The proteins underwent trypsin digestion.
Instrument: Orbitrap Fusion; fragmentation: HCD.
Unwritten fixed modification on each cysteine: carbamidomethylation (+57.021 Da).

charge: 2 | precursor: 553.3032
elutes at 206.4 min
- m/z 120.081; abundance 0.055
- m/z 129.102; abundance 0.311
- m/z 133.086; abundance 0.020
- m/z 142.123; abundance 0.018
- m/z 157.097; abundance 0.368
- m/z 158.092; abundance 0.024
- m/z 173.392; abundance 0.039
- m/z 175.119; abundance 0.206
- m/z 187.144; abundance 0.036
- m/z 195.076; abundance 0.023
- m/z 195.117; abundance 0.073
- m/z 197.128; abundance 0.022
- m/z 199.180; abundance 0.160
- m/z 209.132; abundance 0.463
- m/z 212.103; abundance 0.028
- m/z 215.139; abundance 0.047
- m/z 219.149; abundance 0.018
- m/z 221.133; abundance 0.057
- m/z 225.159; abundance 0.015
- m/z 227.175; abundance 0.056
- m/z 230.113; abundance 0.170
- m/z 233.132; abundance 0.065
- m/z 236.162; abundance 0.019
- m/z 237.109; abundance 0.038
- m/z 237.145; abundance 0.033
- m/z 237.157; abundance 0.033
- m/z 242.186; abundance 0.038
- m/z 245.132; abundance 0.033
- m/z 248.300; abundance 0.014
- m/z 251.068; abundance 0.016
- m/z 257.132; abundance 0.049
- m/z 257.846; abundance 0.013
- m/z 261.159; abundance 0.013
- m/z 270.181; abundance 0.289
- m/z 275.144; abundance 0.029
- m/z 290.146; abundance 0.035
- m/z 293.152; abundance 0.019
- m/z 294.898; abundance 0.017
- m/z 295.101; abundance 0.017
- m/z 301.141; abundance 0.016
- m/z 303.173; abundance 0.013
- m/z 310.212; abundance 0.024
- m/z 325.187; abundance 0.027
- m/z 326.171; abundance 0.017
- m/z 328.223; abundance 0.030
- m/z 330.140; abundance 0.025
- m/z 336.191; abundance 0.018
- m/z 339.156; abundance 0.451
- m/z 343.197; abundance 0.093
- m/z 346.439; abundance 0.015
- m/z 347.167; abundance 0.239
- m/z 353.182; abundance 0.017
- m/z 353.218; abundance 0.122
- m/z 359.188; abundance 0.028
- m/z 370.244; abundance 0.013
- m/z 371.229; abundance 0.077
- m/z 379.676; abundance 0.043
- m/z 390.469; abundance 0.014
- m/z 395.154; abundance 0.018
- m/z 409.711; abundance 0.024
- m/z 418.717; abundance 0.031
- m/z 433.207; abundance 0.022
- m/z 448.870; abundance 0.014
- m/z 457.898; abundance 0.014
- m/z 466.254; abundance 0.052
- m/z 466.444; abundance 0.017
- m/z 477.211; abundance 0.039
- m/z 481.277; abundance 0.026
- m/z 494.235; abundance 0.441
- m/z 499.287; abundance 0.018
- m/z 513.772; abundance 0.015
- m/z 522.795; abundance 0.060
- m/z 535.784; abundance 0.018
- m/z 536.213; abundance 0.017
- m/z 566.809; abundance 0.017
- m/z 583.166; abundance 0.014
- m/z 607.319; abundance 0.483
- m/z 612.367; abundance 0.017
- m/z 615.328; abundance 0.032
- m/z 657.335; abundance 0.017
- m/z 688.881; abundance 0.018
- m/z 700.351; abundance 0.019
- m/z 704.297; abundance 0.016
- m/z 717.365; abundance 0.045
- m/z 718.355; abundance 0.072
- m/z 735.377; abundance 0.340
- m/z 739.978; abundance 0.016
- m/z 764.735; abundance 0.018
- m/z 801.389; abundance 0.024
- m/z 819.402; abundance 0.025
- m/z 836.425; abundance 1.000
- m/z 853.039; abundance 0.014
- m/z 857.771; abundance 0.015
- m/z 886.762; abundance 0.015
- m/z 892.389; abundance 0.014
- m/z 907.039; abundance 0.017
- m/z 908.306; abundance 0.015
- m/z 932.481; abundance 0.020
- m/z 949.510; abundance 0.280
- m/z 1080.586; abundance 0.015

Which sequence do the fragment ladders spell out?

Neutral mass 1104.592 Da (precursor m/z 553.3032, 2+).

We read the y series from the C-terminus, starting from water plus a proton (19.018):
y1 175.119: +156.101 = R
y2 290.146: +115.027 = D
y3 347.167: +57.021 = G
y4 494.235: +147.068 = F
y5 607.319: +113.084 = L/I
y6 735.377: +128.058 = Q
y7 836.425: +101.048 = T
y8 949.510: +113.085 = L/I
Delta (MH+ - last y): 156.09 = a gap (could be R, or G + V, in either order)

b series | from N-terminus | start H+ (1.007):
b? 157.097: +156.090 = a gap (could be R, or G + V, in either order)
b? 270.181: +113.084 = L/I
b? 371.229: +101.048 = T
b? 499.287: +128.058 = Q
b? 612.367: +113.080 = L/I

Sequence with mass gaps: <gap 156.090>LTQLFGDR. Mass does not tell L from I, so L stands for either.

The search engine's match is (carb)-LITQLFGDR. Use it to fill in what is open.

Gap 156.090 -> (carb)-L (156.090)
Calculated mass 1104.593 Da; observed 1104.592 Da.

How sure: probable
Assignments:
m/z 175.12: y_1
m/z 290.15: y_2
m/z 347.17: y_3
m/z 494.24: y_4
m/z 607.32: y_5
m/z 735.38: y_6
m/z 836.43: y_7
m/z 418.72: y_7^2
m/z 949.51: y_8
m/z 157.10: b_1
m/z 270.18: b_2
m/z 371.23: b_3
m/z 499.29: b_4
m/z 612.37: b_5
m/z 158.09: y_1-17
m/z 330.14: y_3-17
m/z 477.21: y_4-17
m/z 717.37: y_6-18
m/z 718.36: y_6-17
m/z 359.19: y_6-18^2
m/z 819.40: y_7-17
m/z 409.71: y_7-18^2
m/z 932.48: y_8-17
m/z 466.25: y_8-18^2
m/z 353.22: b_3-18
m/z 481.28: b_4-18
m/z 129.10: a_1
m/z 242.19: a_2
m/z 187.14: int(IT-28)
m/z 197.13: int(IT-18)
m/z 212.10: int(TQ-18)
m/z 215.14: int(IT)
m/z 230.11: int(TQ)
m/z 261.16: int(LF)
m/z 325.19: int(ITQ-18)
m/z 343.20: int(ITQ)
m/z 433.21: int(LFGD)
m/z 120.08: Imm-F